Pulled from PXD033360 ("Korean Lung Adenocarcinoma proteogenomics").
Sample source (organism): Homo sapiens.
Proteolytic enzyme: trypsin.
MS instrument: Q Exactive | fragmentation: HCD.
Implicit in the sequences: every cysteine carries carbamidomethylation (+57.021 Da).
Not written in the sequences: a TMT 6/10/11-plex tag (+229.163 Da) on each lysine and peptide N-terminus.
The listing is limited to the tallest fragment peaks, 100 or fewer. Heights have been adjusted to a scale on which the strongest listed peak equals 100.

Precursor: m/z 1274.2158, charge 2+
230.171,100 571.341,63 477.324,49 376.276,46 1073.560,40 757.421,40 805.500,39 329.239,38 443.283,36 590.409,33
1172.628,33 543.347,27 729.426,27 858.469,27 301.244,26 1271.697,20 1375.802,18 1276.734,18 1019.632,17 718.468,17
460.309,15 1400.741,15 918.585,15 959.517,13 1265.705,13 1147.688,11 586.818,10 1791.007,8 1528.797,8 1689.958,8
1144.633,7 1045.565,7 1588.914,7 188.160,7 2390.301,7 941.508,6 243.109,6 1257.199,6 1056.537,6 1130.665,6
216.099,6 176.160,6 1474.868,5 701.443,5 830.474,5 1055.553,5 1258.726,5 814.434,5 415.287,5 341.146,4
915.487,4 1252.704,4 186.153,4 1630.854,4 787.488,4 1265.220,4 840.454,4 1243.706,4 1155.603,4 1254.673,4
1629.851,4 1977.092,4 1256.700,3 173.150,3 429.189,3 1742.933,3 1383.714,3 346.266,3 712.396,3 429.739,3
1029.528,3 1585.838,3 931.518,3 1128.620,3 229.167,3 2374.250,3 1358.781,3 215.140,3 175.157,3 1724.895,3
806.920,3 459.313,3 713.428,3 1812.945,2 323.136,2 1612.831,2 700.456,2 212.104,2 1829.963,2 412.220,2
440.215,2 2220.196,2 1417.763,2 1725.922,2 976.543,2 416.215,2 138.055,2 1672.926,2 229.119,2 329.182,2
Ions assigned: y1 +K 376.28, y2 +T 477.32, y3 +L 590.41, y4 +Q 718.47, y5 +S 805.50, y6 +L 918.59, y7 +T 1019.63, y8 +Q 1147.69, y9 +E 1276.73, y10 +V 1375.80, y11 +V 1474.87, y12 +N 1588.91, y13 +T 1689.96, y14 +T 1791.01, y15 +W 1977.09, b1 +V 329.24, b2 +N 443.28, b3 +Q 571.34, b4 +W 757.42, b5 +T 858.47, b6 +T 959.52, b7 +N 1073.56, b8 +V 1172.63, b9 +V 1271.70, b10 +E 1400.74, b11 +Q 1528.80, b12 +T 1629.85, b13 +L 1742.93, b14 +S 1829.96, y2-H2O 459.31, y4-H2O 700.46, y4-NH3 701.44, y5-H2O 787.49, y8-NH3 1130.67, y9-H2O 1258.73, y10-NH3 1358.78, y11-NH3++ 729.43, y13-NH3 1672.93, b5-H2O 840.45, b6-H2O 941.51, b7-H2O 1055.55, b7-NH3 1056.54, b8-NH3 1155.60, b9-NH3 1254.67, b10-NH3 1383.71, b12-NH3 1612.83, b14-NH3 1812.95, a1 301.24, a2 415.29, a3 543.35, a5 830.47, a6 931.52, a7 1045.57, a8 1144.63, a9 1243.71, p-H2O++ 1265.22, p-NH3++ 1265.71, int. TL 215.14, int. TN 216.10, int. VE 229.12, int. NQ 243.11, int. LSQ 329.18, int. TTNV 416.22, int. NQW 429.19, cleaved tag 230.17, b12 iso1 1630.85
Sequence: VNQWTTNVVEQTLSQLTK
P(correct): 99%
Chemical formula: C107[13C]8H189N27[15N]2O35 | Error: +2.4 ppm | Intensity explained: 88% | Backbone bonds with an ion: 17 of 17 | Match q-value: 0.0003 | Protein match: Dynein light chain Tctex-type 1 (DYNLT1, P63172) | Residues: 39-56 | Species: Homo sapiens | Observed mass: 2546.417 Da